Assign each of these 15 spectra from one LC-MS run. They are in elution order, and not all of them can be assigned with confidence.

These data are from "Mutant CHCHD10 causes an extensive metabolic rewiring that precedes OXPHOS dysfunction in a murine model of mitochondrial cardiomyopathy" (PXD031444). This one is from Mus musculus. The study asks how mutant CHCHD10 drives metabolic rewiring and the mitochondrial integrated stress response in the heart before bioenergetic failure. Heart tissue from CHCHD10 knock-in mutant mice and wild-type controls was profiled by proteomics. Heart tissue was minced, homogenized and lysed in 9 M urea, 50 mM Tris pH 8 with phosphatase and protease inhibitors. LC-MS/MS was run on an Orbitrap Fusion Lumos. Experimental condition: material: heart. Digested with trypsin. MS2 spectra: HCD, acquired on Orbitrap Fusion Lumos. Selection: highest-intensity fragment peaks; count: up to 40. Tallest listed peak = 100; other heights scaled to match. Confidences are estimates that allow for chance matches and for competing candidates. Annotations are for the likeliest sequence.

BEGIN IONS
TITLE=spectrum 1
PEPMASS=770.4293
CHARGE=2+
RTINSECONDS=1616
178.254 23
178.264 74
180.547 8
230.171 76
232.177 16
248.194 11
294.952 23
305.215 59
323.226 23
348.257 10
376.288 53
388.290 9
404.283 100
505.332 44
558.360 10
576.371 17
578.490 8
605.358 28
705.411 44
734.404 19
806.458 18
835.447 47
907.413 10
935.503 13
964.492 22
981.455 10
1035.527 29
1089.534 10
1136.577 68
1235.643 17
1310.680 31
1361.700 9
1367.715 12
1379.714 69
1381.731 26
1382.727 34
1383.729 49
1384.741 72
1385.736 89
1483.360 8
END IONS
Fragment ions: y3+ 605.36; y4+ 734.40; y5+ 835.45; y6+ 964.49; y7+ 1035.53; y8+ 1136.58; b1+ 404.28; b2+ 505.33; b3+ 576.37; b4+ 705.41; b5+ 806.46; b6+ 935.50; b8+ 1089.53; b3-H2O+ 558.36; a1+ 376.29; intact tag 305.22
Ranked matches: {"(+304.21)-VTAETEN(-17.03)GK(+304.21)": 0.75, "none of these": 0.25}

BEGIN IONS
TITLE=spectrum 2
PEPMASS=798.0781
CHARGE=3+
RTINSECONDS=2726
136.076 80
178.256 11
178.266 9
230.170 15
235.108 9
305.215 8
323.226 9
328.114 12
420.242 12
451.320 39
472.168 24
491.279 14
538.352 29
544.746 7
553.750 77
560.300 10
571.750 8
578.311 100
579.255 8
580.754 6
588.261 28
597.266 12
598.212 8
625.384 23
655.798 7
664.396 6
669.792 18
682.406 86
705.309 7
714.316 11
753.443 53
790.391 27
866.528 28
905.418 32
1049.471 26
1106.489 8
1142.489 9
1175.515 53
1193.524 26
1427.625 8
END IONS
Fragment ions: -
Ranked matches: no reliable match

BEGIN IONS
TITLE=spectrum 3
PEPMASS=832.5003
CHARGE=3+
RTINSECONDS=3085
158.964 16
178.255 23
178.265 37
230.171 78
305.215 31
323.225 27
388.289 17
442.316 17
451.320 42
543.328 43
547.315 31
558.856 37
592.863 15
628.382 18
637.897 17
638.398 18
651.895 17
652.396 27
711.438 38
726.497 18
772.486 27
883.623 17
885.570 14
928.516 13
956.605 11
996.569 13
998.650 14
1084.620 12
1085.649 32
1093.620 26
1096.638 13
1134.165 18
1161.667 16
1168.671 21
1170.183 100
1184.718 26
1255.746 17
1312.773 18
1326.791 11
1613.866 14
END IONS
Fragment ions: y1+ 451.32; y3+ 711.44; y6+ 996.57; y7+ 1093.62; y7++ 547.32; b4++ 558.86; b5++ 651.90; intact tag 305.22; b5++ M+1 652.40
Ranked matches: {"(+304.21)-K(+304.21)IHEWVPPSTPYK(+304.21) selected as M+1": 0.90}
Backbone bonds with an ion: 6 of 12
From protein: NADH dehydrogenase [ubiquinone] 1 alpha subcomplex subunit 12 (Ndufa12, Q7TMF3)

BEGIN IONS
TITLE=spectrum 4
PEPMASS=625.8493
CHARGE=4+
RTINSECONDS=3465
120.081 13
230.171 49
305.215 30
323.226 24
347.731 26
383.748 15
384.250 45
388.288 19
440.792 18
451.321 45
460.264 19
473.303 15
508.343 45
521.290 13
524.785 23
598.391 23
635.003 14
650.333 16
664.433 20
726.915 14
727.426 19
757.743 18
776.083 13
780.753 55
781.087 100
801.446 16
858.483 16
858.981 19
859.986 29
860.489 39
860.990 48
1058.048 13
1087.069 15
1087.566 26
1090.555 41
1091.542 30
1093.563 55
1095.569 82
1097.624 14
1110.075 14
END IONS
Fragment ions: y1+ 451.32; y2+ 598.39; y3+ 727.43; y6++ 524.79; b2+ 521.29; b3+ 650.33; b7++ 726.92; F immonium 120.08; intact tag 305.22
Ranked matches: {"(+304.21)-SEEQLK(+304.21)EEGIEFK(+304.21) and a sodium ion in place of a proton (+21.982 Da), position not fixed by the fragments": 0.40, "none of these": 0.60}

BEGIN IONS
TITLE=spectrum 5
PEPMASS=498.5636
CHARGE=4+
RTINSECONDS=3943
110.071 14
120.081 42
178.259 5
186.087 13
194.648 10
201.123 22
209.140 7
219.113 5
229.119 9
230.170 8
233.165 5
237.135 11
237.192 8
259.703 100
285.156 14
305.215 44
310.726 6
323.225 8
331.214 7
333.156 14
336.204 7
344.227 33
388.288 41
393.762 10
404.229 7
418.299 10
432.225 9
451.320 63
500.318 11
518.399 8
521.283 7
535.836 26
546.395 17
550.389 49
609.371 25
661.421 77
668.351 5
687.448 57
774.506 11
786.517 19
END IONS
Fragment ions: y1+ 451.32; y2+ 550.39; y3+ 687.45; y3++ 344.23; y4+ 786.52; y4++ 393.76; y6++ 500.32; y7++ 535.84; y8++ 609.37; b2+ 546.40; b3+ 661.42; b3++ 331.21; b4+ 774.51; a2+ 518.40; internal AN 186.09; internal LD-CO 201.12; internal VH-CO 209.14; internal FA 219.11; internal LD 229.12; internal VH 237.14; internal ANV 285.16; internal FAN 333.16; internal VVH 336.20; internal FANV 432.23; H immonium 110.07; F immonium 120.08; intact tag 305.22
Ranked matches: {"K(+304.21)LDLFANVVHVK(+304.21)": 0.95}
Backbone bonds with an ion: 9 of 11
From protein: Isocitrate dehydrogenase [NAD] subunit, mitochondrial (Idh3b, Q91VA7)

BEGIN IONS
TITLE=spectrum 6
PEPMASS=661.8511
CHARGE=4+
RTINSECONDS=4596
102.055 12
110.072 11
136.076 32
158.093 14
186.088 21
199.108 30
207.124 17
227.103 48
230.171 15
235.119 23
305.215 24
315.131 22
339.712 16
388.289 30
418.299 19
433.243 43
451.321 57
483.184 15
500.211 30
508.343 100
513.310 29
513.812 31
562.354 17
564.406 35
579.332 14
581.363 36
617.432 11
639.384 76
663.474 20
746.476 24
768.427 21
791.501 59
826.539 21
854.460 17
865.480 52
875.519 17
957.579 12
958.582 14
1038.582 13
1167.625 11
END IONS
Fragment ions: y1+ 451.32; y2+ 508.34; y3+ 639.38; y4+ 768.43; y5+ 865.48; y5++ 433.24; b2+ 186.09; b3+ 315.13; b5+ 500.21; b5-NH3+ 483.18; a2+ 158.09; internal EP-CO 199.11; internal EP 227.10; internal K(+304.21)E 562.35; internal ALK(+304.21) 617.43; internal EALK(+304.21) 746.48; internal K(+304.21)EYE 854.46; E immonium 102.06; Y immonium 136.08; intact tag 305.22
Ranked matches: {"NAENAIEALK(+304.21)EYEPEMGK(+304.21)": 0.90}
Backbone bonds with an ion: 8 of 17

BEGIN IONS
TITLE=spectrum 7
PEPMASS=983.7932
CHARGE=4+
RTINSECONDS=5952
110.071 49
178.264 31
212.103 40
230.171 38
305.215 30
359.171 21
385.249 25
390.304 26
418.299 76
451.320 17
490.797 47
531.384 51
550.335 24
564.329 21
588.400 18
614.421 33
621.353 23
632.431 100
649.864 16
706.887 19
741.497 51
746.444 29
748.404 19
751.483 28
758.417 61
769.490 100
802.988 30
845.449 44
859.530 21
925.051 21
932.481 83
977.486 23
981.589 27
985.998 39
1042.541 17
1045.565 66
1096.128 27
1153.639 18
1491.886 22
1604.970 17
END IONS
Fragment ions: -
Ranked matches: not identified

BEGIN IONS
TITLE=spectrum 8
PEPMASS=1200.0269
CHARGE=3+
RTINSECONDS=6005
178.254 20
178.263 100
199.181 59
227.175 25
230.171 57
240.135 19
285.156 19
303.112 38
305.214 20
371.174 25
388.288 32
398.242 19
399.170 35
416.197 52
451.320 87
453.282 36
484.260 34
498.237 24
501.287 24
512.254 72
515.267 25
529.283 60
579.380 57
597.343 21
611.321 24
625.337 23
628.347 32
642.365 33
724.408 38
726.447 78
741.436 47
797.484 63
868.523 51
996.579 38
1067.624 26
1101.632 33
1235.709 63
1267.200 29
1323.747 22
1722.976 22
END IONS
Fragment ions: y1+ 451.32; y2+ 579.38; y3+ 726.45; y4+ 797.48; y5+ 868.52; y6+ 996.58; y7+ 1067.62; y9+ 1235.71; b2+ 227.18; b4+ 398.24; b5+ 529.28; b6+ 642.37; b7+ 741.44; b5-NH3+ 512.25; b6-NH3+ 625.34; b7-NH3+ 724.41; a2+ 199.18; a5+ 501.29; internal PAA 240.14; internal LGN 285.16; internal GNM 303.11; internal LGNM 416.20; intact tag 305.21
Ranked matches: {"LLGNMIVIVLGHHLGK(+304.21)DFTPAAQAAFQK(+304.21)": 0.90}
Backbone bonds with an ion: 13 of 27

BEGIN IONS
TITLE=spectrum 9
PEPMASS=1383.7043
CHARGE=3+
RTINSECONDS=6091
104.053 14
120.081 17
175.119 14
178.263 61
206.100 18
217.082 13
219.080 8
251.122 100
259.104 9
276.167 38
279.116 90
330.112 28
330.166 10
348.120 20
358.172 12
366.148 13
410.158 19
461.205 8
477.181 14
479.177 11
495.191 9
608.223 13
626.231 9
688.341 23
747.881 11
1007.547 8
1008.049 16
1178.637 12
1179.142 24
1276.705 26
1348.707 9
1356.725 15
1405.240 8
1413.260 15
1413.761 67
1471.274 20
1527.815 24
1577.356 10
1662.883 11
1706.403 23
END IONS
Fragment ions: y1+ 175.12; y2+ 276.17; y5+ 688.34; y12++ 747.88; y14++ 1007.55; y18++ 1178.64; y20++ 1276.71; y21++ 1356.73; y22++ 1413.26; b2+ 279.12; b3+ 410.16; b5+ 626.23; b4-H2O+ 479.18; b5-H2O+ 608.22; a2+ 251.12; internal SE 217.08; internal MS 219.08; internal SGN 259.10; internal SEL 330.17; internal SGNV 358.17; internal FMS 366.15; internal MSEL 461.21; internal FMSE 495.19; M immonium 104.05; F immonium 120.08; y14++ M+1 1008.05; y18++ M+1 1179.14
Ranked matches: {"MFMSELSGNVIDIC(+57.02)PVGALTSK(+304.21)PYAFTARPWETR": 0.90}
Backbone bonds with an ion: 12 of 33
From protein: NADH-ubiquinone oxidoreductase 75 kDa subunit, mitochondrial (Ndufs1, Q91VD9)

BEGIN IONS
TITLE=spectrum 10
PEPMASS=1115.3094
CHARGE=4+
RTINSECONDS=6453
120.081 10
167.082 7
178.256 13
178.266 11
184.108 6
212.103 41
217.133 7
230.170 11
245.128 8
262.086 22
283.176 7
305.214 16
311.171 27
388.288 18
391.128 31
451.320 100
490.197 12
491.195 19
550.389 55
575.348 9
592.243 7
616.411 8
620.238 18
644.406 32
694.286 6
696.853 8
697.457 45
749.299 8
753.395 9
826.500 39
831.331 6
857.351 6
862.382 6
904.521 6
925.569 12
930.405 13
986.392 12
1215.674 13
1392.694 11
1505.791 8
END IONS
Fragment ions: y1+ 451.32; y2+ 550.39; y3+ 697.46; y4+ 826.50; y5+ 925.57; y15++ 1215.67; b2+ 262.09; b3+ 391.13; b4+ 490.20; b6+ 694.29; b7+ 857.35; b8+ 986.39; y7-H2O++ 575.35; internal PN-CO 184.11; internal PN 212.10; internal PF-CO 217.13; internal PF 245.13; internal PNV 311.17; internal PFMD 491.20; internal PFMDE 620.24; internal PNK(+304.21) 644.41; internal PYTEEE 749.30; internal PNK(+304.21)PY 904.52; F immonium 120.08; intact tag 305.21
Ranked matches: {"M(+15.99)NEVGFYEPFMDEPNVIPNK(+304.21)PYTEEELVEFVK(+304.21)": 0.90}
Backbone bonds with an ion: 12 of 31
From protein: Calsequestrin-2 (Casq2, O09161)

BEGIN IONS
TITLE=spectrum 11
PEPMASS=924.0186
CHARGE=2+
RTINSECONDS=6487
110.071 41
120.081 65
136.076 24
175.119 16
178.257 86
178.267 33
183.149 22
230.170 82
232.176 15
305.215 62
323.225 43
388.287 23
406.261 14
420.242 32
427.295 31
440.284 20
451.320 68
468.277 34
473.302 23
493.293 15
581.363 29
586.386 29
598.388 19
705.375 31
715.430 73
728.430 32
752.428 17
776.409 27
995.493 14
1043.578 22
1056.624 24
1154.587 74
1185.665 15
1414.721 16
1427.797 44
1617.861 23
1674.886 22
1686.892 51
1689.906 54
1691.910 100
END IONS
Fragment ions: y1+ 451.32; y6+ 1056.62; y7+ 1185.67; y9+ 1427.80; b1+ 420.24; b7+ 1154.59; intact tag 305.22
Ranked matches: {"(+304.21)-DIEEIIDELK(+304.21) + a sodium ion in place of a proton (+21.982 Da) (site open)": 0.90}
From protein: NADH dehydrogenase [ubiquinone] flavoprotein 2, mitochondrial (Ndufv2, Q9D6J6)

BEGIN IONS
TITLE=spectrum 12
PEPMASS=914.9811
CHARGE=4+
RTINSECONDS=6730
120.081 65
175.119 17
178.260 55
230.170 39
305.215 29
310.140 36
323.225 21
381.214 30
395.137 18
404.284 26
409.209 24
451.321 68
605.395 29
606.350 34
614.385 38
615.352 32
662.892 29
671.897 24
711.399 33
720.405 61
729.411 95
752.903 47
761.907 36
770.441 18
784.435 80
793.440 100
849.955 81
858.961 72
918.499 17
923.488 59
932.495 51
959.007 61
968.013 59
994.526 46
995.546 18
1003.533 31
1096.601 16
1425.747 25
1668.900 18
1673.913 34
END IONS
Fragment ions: -
Ranked matches: not identified

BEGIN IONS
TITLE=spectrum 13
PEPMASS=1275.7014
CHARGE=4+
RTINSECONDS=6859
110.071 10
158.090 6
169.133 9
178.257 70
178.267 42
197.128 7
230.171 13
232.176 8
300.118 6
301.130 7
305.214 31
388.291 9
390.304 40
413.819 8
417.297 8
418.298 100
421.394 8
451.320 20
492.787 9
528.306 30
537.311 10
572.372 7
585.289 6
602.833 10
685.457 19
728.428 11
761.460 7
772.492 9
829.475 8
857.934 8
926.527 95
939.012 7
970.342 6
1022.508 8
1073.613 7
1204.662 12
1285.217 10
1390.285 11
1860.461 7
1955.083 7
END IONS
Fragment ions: y1+ 451.32; y3+ 728.43; y4+ 829.48; y5+ 926.53; y12++ 857.93; b1+ 418.30; b3+ 572.37; b4+ 685.46; b5+ 772.49; b8+ 1073.61; b9+ 1204.66; a1+ 390.30; internal PV-CO 169.13; internal PV 197.13; internal HY 301.13; internal PGISET 585.29; H immonium 110.07; intact tag 305.21
Ranked matches: {"(+304.21)-LPGISETAMIFAGVDVTK(+304.21)EPIPVLPTVHYNM(+15.99)GGIPTNYK(+304.21) selected as M+1": 0.70, "(+304.21)-LPGISETAMIFAGVDVTK(+304.21)EPIPVLPTVH(+15.99)YNMGGIPTNYK(+304.21) selected as M+1": 0.10, "none of these": 0.20}

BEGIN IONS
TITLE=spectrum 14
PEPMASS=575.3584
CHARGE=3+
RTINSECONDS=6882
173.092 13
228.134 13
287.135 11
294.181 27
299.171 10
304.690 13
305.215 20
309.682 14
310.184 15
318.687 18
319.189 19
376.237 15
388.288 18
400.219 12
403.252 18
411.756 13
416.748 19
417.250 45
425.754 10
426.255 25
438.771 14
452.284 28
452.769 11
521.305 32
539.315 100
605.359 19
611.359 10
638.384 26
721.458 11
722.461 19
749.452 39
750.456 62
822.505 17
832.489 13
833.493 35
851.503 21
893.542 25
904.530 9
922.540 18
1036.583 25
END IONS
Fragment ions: y3+ 605.36; b3+ 638.38; b5+ 822.51; b6+ 893.54; y3-H2O++ 294.18; intact tag 305.22
Ranked matches: {"(+304.21)-YGLLAAILGD(-18.01)K(+304.21)": 0.40, "none of these": 0.60}

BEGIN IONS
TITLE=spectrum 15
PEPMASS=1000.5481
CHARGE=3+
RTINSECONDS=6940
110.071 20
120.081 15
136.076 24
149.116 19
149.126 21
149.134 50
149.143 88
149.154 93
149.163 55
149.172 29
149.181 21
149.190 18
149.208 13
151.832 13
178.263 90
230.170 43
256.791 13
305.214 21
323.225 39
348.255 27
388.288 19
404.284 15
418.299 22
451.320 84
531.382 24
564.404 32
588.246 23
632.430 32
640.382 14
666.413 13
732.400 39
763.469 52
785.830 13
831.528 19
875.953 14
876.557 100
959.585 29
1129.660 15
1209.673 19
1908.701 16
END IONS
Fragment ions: y1+ 451.32; y2+ 564.40; y5+ 831.53; y7+ 959.59; y9+ 1209.67; b1+ 418.30; b2+ 531.38; b3+ 632.43; b4+ 763.47; b5+ 876.56; b8-H2O+ 1129.66; internal PSSMNA 588.25; Y immonium 136.08; intact tag 305.21
Ranked matches: {"(+304.21)-IITMLPSSMNAVEVYSGAN(-17.03)GILK(+304.21)": 0.40, "none of these": 0.60}